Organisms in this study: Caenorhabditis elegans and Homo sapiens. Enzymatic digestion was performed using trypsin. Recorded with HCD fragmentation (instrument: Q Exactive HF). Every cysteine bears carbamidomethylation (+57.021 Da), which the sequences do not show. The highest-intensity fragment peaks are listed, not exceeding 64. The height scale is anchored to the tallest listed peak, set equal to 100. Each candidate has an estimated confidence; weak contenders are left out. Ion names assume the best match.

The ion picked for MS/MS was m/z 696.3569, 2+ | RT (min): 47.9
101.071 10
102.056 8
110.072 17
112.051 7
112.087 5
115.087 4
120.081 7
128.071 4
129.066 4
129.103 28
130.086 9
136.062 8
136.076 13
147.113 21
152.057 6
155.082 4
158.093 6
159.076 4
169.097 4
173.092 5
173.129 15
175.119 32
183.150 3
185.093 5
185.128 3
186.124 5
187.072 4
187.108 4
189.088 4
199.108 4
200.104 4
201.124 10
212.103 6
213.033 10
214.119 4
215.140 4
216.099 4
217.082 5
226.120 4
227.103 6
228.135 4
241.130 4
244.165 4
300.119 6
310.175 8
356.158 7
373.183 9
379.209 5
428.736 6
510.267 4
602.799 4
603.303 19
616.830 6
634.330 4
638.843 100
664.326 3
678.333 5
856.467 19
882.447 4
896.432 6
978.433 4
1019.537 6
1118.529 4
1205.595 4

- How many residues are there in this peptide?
  13 residues in total.

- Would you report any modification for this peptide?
  Negative.

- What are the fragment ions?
    175.119 y1
  856.467 y9
  428.736 y9++
  1019.537 y10
  510.267 y10++
  638.843 y12++
  217.082 b2
  373.183 b3
  1118.529 b11
  158.093 y1-NH3
  356.158 b3-NH3
  189.088 a2
  216.099 int GAS
  226.120 int PGA
  112.087 Imm-R-NH3
  136.076 Imm-Y

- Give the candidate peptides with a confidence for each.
  DTRYPGASGVNVR
Probability: 99%

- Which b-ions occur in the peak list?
  b2, b3 and b11.

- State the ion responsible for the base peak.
  That's y12++ at m/z 638.843, in other words the last 12 residues (TRYPGASGVNVR), charge 2+.

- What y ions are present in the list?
  y1, y9, y10 and y12.

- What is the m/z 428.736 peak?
  Identity of m/z 428.736: y9++ - the last 9 residues (PGASGVNVR), charge 2+.